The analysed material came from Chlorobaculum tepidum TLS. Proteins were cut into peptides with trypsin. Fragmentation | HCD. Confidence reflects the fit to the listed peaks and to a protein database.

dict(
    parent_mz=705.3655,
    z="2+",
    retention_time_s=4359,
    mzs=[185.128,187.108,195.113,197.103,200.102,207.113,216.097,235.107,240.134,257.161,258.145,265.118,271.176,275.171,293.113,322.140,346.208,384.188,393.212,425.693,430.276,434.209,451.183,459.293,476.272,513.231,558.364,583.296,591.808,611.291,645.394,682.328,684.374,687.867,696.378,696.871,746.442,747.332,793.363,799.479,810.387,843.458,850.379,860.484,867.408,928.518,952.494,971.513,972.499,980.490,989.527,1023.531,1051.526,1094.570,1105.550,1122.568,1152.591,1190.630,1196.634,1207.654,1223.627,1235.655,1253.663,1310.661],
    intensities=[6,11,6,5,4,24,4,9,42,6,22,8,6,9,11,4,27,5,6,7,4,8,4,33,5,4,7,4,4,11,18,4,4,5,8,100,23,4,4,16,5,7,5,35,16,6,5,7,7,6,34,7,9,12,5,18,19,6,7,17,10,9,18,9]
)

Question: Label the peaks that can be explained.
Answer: 240.134: b3-H2O, 860.484: y8, 989.527: y9, 459.293: y4, 346.208: y3, 207.113: AY-CO internal, 746.442: y7, 258.145: b3, 1152.591: y10, 645.394: y6, 293.113: YE internal, 187.108: b2, 1223.627: y11, 1310.661: y12, 235.107: AY internal, 275.171: y2, 265.118: YE-CO internal, 558.364: y5, 843.458: y8-NH3, 971.513: y9-H2O, 972.499: y9-NH3, 185.128: LA internal, 257.161: y2-H2O, 322.140: SAY internal, 747.332: b7-H2O, 451.183: SAYE internal, 216.097: NT internal, 200.102: AQ internal

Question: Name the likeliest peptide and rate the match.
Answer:
* VSAYENTSVLAQK - 99%

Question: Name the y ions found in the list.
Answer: y2, y3, y4, y5, y6, y7, y8, y9, y10, y11 and y12.